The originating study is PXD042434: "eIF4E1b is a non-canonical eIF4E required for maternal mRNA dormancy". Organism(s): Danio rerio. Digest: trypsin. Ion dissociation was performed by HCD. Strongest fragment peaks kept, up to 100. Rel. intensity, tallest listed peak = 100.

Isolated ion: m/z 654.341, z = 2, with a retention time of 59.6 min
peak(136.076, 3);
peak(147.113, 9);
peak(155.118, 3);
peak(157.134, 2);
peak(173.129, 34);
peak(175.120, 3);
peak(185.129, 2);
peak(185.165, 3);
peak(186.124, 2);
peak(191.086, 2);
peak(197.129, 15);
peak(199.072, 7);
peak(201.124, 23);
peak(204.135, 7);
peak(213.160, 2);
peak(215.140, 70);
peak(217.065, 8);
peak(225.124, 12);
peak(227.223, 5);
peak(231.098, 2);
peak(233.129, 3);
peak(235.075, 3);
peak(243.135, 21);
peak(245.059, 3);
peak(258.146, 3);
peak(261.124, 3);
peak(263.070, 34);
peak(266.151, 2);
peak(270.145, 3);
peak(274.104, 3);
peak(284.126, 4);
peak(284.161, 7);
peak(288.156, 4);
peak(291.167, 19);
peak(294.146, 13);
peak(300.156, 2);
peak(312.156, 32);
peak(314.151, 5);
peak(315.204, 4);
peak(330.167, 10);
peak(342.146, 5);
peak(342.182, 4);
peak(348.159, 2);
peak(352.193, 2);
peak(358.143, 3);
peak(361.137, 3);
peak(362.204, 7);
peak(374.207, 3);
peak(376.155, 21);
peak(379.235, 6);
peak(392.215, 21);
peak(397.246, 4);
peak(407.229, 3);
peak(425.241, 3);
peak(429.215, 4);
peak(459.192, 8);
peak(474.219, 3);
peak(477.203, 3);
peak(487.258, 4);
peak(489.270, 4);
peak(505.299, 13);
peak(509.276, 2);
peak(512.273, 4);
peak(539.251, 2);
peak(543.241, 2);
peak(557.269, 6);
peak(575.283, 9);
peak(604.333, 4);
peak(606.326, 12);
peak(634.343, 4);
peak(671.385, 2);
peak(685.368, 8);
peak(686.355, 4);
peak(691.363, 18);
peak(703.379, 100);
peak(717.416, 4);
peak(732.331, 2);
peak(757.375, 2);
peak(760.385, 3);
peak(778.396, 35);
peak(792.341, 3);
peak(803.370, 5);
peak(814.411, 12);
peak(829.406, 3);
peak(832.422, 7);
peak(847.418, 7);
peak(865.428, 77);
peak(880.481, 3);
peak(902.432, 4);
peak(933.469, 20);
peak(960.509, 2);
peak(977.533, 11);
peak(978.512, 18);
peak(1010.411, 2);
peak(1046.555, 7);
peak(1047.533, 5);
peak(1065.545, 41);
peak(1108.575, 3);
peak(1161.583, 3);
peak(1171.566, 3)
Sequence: ELSLSSGELTSGK
How sure: 99%
Chemical formula: C54H94N14O23
Theoretical neutral mass: 1306.6616 Da
Protein's organism: Danio rerio
Precursor neutral mass: 1306.667 Da
Residues whose order the peaks leave open: E1-L2
Fragment matches:
* 147.113 = y1 +K
* 204.135 = y2 +G
* 291.167 = y3 +S
* 392.215 = y4 +T
* 505.299 = y5 +L
* 634.343 = y6 +E
* 691.363 = y7 +G
* 778.396 = y8 +S
* 865.428 = y9 +S
* 978.512 = y10 +L
* 1065.545 = y11 +S
* 243.135 = b2 +EL
* 330.167 = b3 +S
* 186.124 = y2-H2O
* 374.207 = y4-H2O
* 760.385 = y8-H2O
* 847.418 = y9-H2O
* 960.509 = y10-H2O
* 1047.533 = y11-H2O
* 225.124 = b2-H2O
* 312.156 = b3-H2O
* 425.241 = b4-H2O
* 512.273 = b5-H2O
* 215.140 = a2
* 173.129 = internal LS-CO
* 201.124 = internal LS
* 270.145 = internal SLS-H2O
* 274.104 = internal SGE
* 288.156 = internal SLS
* 300.156 = internal GEL
* 361.137 = internal SSGE
Probable second peptide in the scan: M(ox)DLTEPPFSQK (2+, m/z 654.81): b2 263.070, y3 362.204, b3 376.155, b4 477.203, y4 509.276, y5 606.326, y6 703.379, y7 832.422, y8 933.469, y9 1046.555, y10 1161.583